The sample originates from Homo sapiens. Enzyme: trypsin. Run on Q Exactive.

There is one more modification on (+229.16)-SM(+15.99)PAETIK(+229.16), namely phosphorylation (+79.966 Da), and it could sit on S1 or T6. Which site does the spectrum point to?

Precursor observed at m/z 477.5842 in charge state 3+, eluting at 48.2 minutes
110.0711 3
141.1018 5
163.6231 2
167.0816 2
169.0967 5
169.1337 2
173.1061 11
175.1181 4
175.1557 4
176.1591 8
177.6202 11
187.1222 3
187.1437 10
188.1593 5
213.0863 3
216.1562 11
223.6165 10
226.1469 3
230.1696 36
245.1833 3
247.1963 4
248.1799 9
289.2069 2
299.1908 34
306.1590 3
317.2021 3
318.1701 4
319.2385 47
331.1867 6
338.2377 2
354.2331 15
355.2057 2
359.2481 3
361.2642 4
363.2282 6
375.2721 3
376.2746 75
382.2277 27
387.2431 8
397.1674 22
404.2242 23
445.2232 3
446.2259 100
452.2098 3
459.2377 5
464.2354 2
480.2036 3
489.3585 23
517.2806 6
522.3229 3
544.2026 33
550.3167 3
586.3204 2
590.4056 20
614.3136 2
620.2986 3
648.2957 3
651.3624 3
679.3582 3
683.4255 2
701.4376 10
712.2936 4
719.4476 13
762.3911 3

Ion(s) b1 at 397.1674, b2 at 544.2026 and y3 at 590.4056: match for S1, no match for T6. Answer: S1 ((+229.16)-S(+79.97)M(+15.99)PAETIK(+229.16)).

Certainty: 99%
Matched peaks:
  141.1018 internal PA-CO
  169.0967 internal PA
  230.1696 tag ion
  245.1833 y2^2
  359.2481 y1-NH3
  376.2746 y1
  397.1674 b1
  446.2259 b2-H3PO4
  480.2036 b2-CH4SO
  489.3585 y2
  544.2026 b2
  590.4056 y3
  614.3136 b4-H3PO4
  648.2957 b4-CH4SO
  701.4376 y4-H2O
  712.2936 b4
  719.4476 y4